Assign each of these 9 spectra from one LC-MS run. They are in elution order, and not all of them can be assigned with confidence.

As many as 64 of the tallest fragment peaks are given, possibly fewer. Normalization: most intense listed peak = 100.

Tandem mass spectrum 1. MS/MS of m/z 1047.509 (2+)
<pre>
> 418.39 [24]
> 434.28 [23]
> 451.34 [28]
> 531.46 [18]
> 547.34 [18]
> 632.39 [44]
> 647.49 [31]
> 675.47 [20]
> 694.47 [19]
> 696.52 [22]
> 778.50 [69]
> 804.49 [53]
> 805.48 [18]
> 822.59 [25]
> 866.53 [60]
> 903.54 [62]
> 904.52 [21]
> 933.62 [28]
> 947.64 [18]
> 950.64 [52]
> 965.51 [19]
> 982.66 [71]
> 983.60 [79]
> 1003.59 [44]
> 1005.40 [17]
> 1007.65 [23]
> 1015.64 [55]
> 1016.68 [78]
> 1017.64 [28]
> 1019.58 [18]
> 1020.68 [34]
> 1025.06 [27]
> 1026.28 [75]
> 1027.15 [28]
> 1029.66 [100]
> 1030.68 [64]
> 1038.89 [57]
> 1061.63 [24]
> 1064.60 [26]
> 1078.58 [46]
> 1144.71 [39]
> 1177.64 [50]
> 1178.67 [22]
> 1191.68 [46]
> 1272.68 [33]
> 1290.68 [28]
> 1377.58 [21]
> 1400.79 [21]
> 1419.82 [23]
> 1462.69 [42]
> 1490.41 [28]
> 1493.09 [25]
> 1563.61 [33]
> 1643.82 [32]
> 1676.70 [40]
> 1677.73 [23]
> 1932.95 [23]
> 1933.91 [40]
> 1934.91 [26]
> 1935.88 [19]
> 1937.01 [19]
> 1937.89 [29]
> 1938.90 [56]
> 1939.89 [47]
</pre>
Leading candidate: [+304.2071]-ILGENEEEEDLAESGR
Estimated confidence: 90%
Modifications: a TMTpro tag on the N-terminus
Matched intensity: 15%
Species: Homo sapiens
Residues whose order the peaks leave open: G3-E4, N5-E7, E8-D10, L11-R16
Ion assignments: {"b1": 418.39, "b2": 531.46, "y6": 632.39, "y9": 1005.40, "prec-18^2": 1038.89, "a7": 1061.63, "y12": 1377.58, "b10": 1462.69, "y14": 1563.61, "y15": 1676.70, "y15 M+1": 1677.73}

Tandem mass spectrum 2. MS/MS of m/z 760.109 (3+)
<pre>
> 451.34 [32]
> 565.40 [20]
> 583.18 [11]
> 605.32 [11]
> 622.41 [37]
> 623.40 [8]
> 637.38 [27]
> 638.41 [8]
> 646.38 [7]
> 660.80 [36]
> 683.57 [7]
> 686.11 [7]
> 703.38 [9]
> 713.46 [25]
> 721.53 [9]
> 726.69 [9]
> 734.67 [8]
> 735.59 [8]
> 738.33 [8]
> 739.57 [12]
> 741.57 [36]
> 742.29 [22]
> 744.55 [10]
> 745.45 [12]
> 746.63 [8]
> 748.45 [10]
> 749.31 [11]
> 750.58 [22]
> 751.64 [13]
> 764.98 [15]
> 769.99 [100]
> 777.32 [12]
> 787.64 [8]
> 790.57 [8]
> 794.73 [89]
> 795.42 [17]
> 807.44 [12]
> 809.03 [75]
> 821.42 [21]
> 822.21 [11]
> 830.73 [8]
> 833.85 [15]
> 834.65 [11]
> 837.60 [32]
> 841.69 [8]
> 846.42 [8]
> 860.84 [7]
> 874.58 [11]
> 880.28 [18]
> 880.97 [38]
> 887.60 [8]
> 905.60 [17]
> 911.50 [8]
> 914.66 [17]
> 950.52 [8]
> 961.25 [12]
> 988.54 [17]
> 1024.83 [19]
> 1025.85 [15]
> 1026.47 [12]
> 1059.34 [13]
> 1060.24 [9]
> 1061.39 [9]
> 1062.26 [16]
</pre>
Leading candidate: [+304.2071]-ELFLTAGGAGGLHLWK[+304.2071]
Estimated confidence: 90%
Modifications: a TMTpro tag on the N-terminus and a TMTpro tag on K16
Matched intensity: 15%
Species: Homo sapiens
Residues whose order the peaks leave open: E1-L4, A6-A9, G10-L12
Ion assignments: {"y1": 451.34, "b9^2": 583.18, "y2": 637.38, "y2 M+1": 638.41, "y11^2": 686.11, "y3": 750.58, "y3 M+1": 751.64, "b13^2": 764.98, "b4": 807.44, "b14^2": 821.42, "y4": 887.60}

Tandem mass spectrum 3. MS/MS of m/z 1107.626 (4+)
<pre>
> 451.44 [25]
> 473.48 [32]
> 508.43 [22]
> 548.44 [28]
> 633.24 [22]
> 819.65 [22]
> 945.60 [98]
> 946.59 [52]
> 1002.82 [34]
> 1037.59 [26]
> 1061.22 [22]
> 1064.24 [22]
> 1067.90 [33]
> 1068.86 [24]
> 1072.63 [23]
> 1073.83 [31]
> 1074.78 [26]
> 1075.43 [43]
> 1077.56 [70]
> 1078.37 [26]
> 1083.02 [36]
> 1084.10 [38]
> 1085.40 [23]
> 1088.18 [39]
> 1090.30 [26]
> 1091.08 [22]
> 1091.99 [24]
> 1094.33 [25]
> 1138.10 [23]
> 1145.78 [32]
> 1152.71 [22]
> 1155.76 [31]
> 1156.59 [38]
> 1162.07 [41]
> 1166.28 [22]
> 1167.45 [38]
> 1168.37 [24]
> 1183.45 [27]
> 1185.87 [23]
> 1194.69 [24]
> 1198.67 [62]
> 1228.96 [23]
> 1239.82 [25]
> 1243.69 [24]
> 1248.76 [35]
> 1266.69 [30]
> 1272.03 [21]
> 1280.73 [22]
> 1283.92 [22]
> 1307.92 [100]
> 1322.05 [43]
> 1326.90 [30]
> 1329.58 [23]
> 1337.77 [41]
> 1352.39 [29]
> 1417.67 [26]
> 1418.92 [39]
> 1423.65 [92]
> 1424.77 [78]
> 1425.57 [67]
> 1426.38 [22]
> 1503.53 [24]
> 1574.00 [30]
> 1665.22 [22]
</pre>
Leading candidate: [+304.2071]-LGGVNNILLPQGRPPVFQQPVIFLGADVTHPPAGDGK[+304.2071]
Estimated confidence: 90%
Modifications: a TMTpro tag on the N-terminus and a TMTpro tag on K37
Matched intensity: 36%
Species: Homo sapiens
Residues whose order the peaks leave open: G2-V4, N5-I7, P10-Q11, G12-Q19, P20-I22, F23-V28, T29-H30, P31-D35
Ion assignments: {"y1": 451.44, "y7^2": 473.48, "y2": 508.43, "y7": 945.60, "y7 M+1": 946.59, "y28^3": 1077.56, "b18-18^2": 1094.33, "y30^3": 1152.71, "b30^3": 1162.07, "b19^2": 1167.45, "y9": 1183.45, "b9": 1198.67, "y33^3": 1266.69, "b22^2": 1322.05, "y36^3": 1337.77, "b11": 1423.65, "b11 M+1": 1424.77}

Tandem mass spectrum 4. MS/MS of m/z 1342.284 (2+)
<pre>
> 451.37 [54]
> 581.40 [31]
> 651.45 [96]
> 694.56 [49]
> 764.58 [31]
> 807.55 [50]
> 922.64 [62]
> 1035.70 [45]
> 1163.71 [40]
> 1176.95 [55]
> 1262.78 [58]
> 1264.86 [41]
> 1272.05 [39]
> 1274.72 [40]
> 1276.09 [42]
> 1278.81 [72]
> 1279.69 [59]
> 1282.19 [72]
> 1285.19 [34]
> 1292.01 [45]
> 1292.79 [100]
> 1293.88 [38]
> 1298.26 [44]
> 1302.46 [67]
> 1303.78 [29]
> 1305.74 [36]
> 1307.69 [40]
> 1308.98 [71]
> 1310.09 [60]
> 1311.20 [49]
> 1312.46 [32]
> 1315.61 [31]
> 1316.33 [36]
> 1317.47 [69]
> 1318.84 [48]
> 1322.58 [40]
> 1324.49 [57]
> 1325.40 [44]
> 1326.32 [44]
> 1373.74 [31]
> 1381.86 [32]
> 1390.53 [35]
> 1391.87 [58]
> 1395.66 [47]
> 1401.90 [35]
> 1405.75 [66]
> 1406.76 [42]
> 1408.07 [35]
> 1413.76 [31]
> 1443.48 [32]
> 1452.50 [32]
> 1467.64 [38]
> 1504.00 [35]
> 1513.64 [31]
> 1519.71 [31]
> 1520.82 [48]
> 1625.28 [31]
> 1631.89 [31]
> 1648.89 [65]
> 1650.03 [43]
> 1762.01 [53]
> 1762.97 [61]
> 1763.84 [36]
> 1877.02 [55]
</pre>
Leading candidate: [+304.2071]-YLLLNNQELNELSAISLK[+304.2071]
Estimated confidence: 90%
Modifications: a TMTpro tag on the N-terminus and a TMTpro tag on K18
Matched intensity: 42%
Species: Homo sapiens
Residues whose order the peaks leave open: Y1-L2, N6-Q7, N10-E11, S13-A14, S16-L17
Ion assignments: {"y1": 451.37, "b2": 581.40, "y3": 651.45, "b3": 694.56, "y4": 764.58, "b4": 807.55, "y6": 922.64, "y7": 1035.70, "b7": 1163.71, "b8-18": 1274.72, "y9": 1278.81, "y9 M+1": 1279.69, "b8": 1292.79, "b8 M+1": 1293.88, "y10": 1391.87, "b9": 1405.75, "b9 M+1": 1406.76, "y11": 1520.82, "y12 or b11": 1648.89, "b12": 1762.01, "y13": 1762.97, "y13 M+1": 1763.84, "y14": 1877.02}

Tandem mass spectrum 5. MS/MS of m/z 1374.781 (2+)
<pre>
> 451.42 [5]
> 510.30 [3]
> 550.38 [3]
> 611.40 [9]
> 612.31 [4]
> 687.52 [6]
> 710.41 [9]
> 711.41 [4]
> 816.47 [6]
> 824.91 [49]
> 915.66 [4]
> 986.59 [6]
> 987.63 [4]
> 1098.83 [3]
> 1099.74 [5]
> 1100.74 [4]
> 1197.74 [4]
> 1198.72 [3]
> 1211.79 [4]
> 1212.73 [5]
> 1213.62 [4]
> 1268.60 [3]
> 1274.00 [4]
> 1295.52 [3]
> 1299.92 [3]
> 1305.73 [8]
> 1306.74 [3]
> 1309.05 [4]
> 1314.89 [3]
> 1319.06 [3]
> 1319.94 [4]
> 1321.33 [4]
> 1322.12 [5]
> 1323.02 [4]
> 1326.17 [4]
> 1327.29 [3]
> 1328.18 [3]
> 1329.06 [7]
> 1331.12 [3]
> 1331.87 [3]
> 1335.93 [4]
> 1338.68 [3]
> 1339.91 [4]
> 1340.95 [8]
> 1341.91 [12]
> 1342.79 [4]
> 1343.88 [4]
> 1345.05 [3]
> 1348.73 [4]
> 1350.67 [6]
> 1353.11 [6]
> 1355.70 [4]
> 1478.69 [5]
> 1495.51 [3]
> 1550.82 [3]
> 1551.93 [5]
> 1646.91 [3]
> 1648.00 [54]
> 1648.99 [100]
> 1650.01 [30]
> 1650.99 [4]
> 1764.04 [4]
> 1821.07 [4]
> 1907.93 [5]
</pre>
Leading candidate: [+42.0106]-ATLSLTVNSGDPPLGALLAVEHVK[+304.2071]
Estimated confidence: 99%
Modifications: acetylation on the N-terminus and a TMTpro tag on K24
Matched intensity: 37%
Species: Homo sapiens
Residues whose order the peaks leave open: A1-D11, G15-A16, L18-A19
Ion assignments: {"y1": 451.42, "b5-18": 510.30, "y2": 550.38, "b6-18": 611.40, "b6-18 M+1": 612.31, "y3": 687.52, "b7-18": 710.41, "b7-18 M+1": 711.41, "y4": 816.47, "y13^2": 824.91, "y5": 915.66, "y7": 1099.74, "y7 M+1": 1100.74, "y8": 1212.73, "y8 M+1": 1213.62, "b13": 1295.52, "y10": 1340.95, "y13": 1648.00}

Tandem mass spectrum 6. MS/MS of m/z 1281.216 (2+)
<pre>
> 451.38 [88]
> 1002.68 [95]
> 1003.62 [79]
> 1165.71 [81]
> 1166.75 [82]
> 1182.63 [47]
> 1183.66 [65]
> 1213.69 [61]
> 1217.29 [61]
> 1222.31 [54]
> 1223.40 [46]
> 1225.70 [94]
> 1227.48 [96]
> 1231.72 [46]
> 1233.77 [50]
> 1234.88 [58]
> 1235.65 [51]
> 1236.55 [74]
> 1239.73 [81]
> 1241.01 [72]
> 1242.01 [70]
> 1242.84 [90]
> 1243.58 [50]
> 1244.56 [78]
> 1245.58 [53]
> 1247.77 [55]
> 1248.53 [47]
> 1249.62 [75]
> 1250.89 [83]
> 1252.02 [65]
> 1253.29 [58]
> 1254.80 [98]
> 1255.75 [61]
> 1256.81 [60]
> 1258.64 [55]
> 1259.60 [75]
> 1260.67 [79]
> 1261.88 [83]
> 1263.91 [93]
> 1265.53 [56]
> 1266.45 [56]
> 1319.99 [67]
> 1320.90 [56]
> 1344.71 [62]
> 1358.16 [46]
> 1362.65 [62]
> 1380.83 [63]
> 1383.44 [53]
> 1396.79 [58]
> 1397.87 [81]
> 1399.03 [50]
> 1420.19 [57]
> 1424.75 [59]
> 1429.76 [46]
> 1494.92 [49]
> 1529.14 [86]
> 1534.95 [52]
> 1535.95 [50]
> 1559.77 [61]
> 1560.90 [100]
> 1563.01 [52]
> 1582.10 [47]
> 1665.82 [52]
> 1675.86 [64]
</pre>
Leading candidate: [+304.2071]-LQEVLDYLTNSASLQMK[+304.2071]
Estimated confidence: 90%
Modifications: a TMTpro tag on the N-terminus and a TMTpro tag on K17
Matched intensity: 10%
Species: Homo sapiens
Residues whose order the peaks leave open: L1-D6, L8-T9, N10-M16
Ion assignments: {"y1": 451.38, "b6": 1002.68, "b7": 1165.71, "y8": 1182.63, "y10": 1396.79, "y11": 1559.77}

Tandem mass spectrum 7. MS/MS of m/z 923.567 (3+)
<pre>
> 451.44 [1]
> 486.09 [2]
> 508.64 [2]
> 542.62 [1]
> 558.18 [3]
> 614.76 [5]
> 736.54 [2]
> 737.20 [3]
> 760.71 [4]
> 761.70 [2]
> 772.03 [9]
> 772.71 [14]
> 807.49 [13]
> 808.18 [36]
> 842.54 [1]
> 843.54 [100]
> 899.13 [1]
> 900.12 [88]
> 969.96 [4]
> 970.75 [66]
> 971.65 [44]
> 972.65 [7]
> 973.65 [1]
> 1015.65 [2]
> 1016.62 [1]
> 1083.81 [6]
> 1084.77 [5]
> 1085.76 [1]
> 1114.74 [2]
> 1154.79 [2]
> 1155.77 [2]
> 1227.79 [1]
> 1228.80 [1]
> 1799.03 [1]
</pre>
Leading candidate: [+304.2071]-K[+304.2071]K[+304.2071]WEQALQAHNAK[+304.2071]
Estimated confidence: 65%
Ion assignments: {"b5^2": 807.49}

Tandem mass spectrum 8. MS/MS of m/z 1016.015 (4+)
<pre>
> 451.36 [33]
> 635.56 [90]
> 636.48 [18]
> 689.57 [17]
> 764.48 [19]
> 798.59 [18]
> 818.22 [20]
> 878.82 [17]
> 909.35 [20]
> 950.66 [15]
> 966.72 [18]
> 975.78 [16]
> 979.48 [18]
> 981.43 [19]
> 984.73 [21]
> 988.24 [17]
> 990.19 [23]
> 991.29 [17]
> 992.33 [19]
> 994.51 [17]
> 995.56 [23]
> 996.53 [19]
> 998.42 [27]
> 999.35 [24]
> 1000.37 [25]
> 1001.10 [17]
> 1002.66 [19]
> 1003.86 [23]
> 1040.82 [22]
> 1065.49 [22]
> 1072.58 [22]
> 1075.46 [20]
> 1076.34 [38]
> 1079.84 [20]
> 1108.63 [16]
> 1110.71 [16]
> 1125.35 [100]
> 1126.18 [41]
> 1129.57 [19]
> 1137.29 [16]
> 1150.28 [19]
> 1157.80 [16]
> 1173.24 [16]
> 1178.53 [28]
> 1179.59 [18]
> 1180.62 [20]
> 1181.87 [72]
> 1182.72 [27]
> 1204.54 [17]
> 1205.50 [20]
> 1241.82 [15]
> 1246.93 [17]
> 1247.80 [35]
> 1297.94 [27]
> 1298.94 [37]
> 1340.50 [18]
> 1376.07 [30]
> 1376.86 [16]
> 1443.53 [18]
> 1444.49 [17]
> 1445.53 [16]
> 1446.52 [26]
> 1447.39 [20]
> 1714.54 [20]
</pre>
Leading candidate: [+304.2071]-QENHFVEGLLYSLDEAVIMTGVMTDEAEPSK[+304.2071]
Estimated confidence: 99%
Modifications: a TMTpro tag on the N-terminus and a TMTpro tag on K31
Matched intensity: 32%
Species: Homo sapiens
Residues whose order the peaks leave open: Q1-N3, H4-Y11, S12-D14, M19-T20, G21-V22, T24-A27, P29-S30
Ion assignments: {"y1": 451.36, "y3": 635.56, "y3 M+1": 636.48, "y4": 764.48, "b11^2": 818.22, "b14^2": 975.78, "y16^2": 992.33, "b16^2": 1075.46, "b17^2": 1125.35, "y28^3": 1129.57, "y8": 1180.62, "b18^2": 1181.87, "b20^2": 1297.94, "b22^2": 1376.07}

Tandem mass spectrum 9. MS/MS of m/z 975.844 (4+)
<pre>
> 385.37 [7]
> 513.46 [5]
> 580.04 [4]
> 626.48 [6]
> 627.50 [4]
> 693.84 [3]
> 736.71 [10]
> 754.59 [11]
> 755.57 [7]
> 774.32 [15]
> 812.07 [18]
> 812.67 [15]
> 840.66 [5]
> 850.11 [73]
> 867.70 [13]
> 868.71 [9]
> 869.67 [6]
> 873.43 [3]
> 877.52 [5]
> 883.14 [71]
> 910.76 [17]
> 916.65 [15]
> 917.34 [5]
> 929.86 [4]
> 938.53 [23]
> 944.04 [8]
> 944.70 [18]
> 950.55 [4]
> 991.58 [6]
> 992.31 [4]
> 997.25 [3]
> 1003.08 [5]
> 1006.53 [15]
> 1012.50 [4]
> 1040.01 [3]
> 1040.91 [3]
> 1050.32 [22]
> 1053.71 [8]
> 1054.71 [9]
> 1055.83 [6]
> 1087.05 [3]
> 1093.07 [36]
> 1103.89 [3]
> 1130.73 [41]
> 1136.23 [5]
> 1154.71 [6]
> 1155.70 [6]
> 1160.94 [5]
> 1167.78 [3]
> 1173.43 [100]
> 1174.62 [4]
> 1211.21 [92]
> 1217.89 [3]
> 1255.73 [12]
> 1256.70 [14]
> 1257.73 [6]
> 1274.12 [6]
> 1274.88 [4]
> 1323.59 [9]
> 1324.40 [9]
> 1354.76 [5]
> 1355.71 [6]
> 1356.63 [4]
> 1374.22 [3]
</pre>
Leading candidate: [+304.2071]-LK[+304.2071]PEIK[+304.2071]DVIEQLNLVTTWLQLQIPR
Estimated confidence: 99%
Modifications: a TMTpro tag on the N-terminus, a TMTpro tag on K2 and a TMTpro tag on K6
Matched intensity: 16%
Species: Homo sapiens
Residues whose order the peaks leave open: L1-Q11, N13-L14, I23-R25
Ion assignments: {"y3": 385.37, "y4": 513.46, "y5": 626.48, "y6": 754.59, "y6 M+1": 755.57, "b12^3": 774.32, "y7": 867.70, "y7 M+1": 868.71, "b16^3": 916.65, "y8": 1053.71, "b11^2": 1103.89, "y9": 1154.71, "y10": 1255.73, "b14^2": 1274.12, "b15^2": 1323.59, "y11": 1354.76}

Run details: Taxon: Homo sapiens. Trypsin digestion with RapiGest, TMTpro 16plex labelling, C18 SPE, Accucore150 column 180 min gradient, Orbitrap Fusion Lumos, MS3 TMT with real-time search. The sample: strain: HEK293T; material: cultured cells; extract: AHA-labelled newly synthesized proteins, streptavidin enrichment. Protease for the digest: trypsin. Measured on Orbitrap Fusion Lumos (CID). Expect fragment mass errors of up to 0.5 m/z.